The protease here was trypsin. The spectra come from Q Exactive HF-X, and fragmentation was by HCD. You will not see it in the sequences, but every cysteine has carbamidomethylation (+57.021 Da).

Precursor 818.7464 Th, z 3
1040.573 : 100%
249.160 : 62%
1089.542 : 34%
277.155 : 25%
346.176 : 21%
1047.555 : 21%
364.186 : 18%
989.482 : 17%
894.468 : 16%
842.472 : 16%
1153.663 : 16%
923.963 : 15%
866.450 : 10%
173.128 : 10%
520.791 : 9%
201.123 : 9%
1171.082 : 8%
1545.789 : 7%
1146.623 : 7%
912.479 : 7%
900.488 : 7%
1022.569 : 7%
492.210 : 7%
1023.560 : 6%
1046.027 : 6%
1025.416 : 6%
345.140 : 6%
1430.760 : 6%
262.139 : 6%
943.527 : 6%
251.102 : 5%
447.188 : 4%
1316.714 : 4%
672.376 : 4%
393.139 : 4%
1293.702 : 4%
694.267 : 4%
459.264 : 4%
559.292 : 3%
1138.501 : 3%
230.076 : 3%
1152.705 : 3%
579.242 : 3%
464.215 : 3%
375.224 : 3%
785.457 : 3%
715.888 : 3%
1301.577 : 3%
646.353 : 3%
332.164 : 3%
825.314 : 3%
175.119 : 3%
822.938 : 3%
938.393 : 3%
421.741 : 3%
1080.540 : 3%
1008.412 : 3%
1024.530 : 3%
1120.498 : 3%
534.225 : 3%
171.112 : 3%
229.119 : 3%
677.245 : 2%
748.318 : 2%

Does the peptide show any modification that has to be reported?
None.

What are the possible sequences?
IYSLMDSVDNYIPTPVRDIDK (prob. 99%)

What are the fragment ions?
262.139 → y2
375.224 → y3
646.353 → y5
842.472 → y7
421.741 → y7(2+)
943.527 → y8
1040.573 → y9
520.791 → y9(2+)
1153.663 → y10
1316.714 → y11
1430.760 → y12
715.888 → y12(2+)
1545.789 → y13
822.938 → y14(2+)
866.450 → y15(2+)
923.963 → y16(2+)
989.482 → y17(2+)
1046.027 → y18(2+)
1089.542 → y19(2+)
1171.082 → y20(2+)
277.155 → b2
364.186 → b3
1138.501 → b10
1301.577 → b11
1022.569 → y9-18
1023.560 → y9-17
1080.540 → y19-18(2+)
346.176 → b3-18
459.264 → b4-18
1120.498 → b10-18
249.160 → a2
173.128 → internal SL-28
201.123 → internal SL
229.119 → internal DI
230.076 → internal DN
251.102 → internal YS
332.164 → internal SLM
393.139 → internal DNY
447.188 → internal SLMD
Apparently also in the isolation window: TDQFVFDILQAQGR (2+), giving y1 175.119, b3 345.140, b4 492.210, y5 559.292, y6 672.376, y8 900.488, y9 1047.555, y10 1146.623, y11 1293.702